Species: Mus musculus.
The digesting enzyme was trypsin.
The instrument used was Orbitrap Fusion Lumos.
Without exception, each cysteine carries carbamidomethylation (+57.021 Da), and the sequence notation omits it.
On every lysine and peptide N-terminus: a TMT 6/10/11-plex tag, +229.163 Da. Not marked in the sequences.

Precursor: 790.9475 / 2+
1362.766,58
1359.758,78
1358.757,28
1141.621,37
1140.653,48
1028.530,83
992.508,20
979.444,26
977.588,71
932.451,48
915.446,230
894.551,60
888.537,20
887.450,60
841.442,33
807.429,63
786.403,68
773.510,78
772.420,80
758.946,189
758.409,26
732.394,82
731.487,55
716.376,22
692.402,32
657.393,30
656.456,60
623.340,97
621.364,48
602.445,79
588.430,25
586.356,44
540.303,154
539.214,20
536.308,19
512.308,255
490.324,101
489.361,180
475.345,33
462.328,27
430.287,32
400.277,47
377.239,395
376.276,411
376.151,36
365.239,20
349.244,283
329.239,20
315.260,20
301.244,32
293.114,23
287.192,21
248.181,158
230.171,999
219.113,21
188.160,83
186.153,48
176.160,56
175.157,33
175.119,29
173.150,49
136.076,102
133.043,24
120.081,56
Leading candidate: FYM(ox)YEILK
How sure: 50%
Not ruled out: FYM(ox)YELLK [50%]
The sequence fits with Ile and with Leu.
Peaks accounted for for the leading candidate: 120.081 (immonium F), 136.076 (immonium Y), 230.171 (tag ion), 349.244 (a1), 376.276 (y1), 377.239 (b1), 489.361 (y2), 512.308 (a2), 540.303 (b2), 602.445 (y3), 623.340 (b3-CH4SO), 731.487 (y4), 758.946 (precursor-CH4SO(2+)), 786.403 (b4-CH4SO), 894.551 (y5), 915.446 (b5-CH4SO), 977.588 (y6-CH4SO), 979.444 (b5), 1028.530 (b6-CH4SO), 1140.653 (y7-CH4SO), 1141.621 (b7-CH4SO)